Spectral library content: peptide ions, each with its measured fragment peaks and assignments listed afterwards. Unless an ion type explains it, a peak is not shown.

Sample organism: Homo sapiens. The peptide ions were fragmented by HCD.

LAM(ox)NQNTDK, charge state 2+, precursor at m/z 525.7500
74.061 5 immonium T
84.081 31 immonium K-NH3
86.097 100 immonium L/I
101.071 6 immonium Q
129.102 49 y(1)-H2O
130.086 6 y(1)-NH3
147.113 31 y(1)
157.134 46 a(2)
185.129 40 b(2)
219.080 5 int(AM(ox))
363.189 7 y(3)
401.687 5 y(7)-CH4SO++
425.173 6 y(7)-NH3++
433.687 35 y(7)++
437.210 5 y(8)-CH4SO++
469.206 21 y(8)++
477.231 15 y(4)
493.748 6 parent-CH4SO++
516.737 21 parent-H2O++
517.230 13 parent-NH3++
605.289 7 y(5)
719.331 47 y(6)
866.364 48 y(7)
873.403 6 y(8)-CH4SO
937.404 29 y(8)
Confidence in the match: 99%

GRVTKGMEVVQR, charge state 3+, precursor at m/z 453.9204
158.092 8 y(1)-NH3
175.120 90 y(1)
286.150 7 y(2)-NH3
303.179 15 y(2)
385.218 3 y(3)-NH3
402.247 26 y(3)
473.762 22 y(8)++
501.316 23 y(4)
612.349 3 y(5)-H2O
630.359 17 y(5)
761.398 14 y(6)
818.423 100 y(7)
946.517 35 y(8)
Confidence in the match: 90%

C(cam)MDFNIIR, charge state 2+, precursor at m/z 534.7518
86.097 41 immonium L/I
87.056 5 immonium N
104.053 12 immonium M
120.081 26 immonium F
133.043 39 a(1)
158.092 3 y(1)-NH3
175.119 28 y(1)
199.180 3 int(II-CO)
200.139 3 int(NI-CO)
227.175 3 int(II)
228.134 4 int(NI)
262.118 4 int(FN)
264.083 33 a(2)
271.175 4 y(2)-NH3
288.203 13 y(2)
292.078 8 b(2)
377.144 8 int(DFN)
401.285 8 y(3)
407.104 14 b(3)
490.228 3 int(DFNI)
498.302 4 y(4)-NH3
515.330 20 y(4)
525.746 8 parent-H2O++
662.397 45 y(5)
760.396 4 y(6)-NH3
777.423 100 y(6)
908.464 22 y(7)
Confidence in the match: 99%

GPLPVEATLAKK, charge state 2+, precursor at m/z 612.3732
127.087 39 a(2)
129.103 16 y(1)-H2O
130.087 5 y(1)-NH3
147.113 8 y(1)
155.082 72 b(2)
169.134 26 int(PV-CO)
183.150 3 int(PL-CO)
197.129 14 int(PV)
200.140 4 int(AK)
211.145 2 int(PL)
240.172 11 a(3)
250.156 5 b(3)-H2O
268.167 14 b(3)
275.209 5 y(2)
326.172 12 int(PVE)
346.247 6 y(3)
357.214 3 int(ATLA)
397.210 12 int(PVEA)
459.331 4 y(4)
478.795 42 y(9)++
498.258 4 int(PVEAT)
535.334 2 y(10)++
560.378 7 y(5)
593.332 10 b(6)
631.417 12 y(6)
664.366 9 b(7)
742.448 6 y(7)-H2O
760.460 34 y(7)
859.527 14 y(8)
938.569 5 y(9)-H2O
956.581 100 y(9)
1069.668 7 y(10)
Confidence in the match: 99%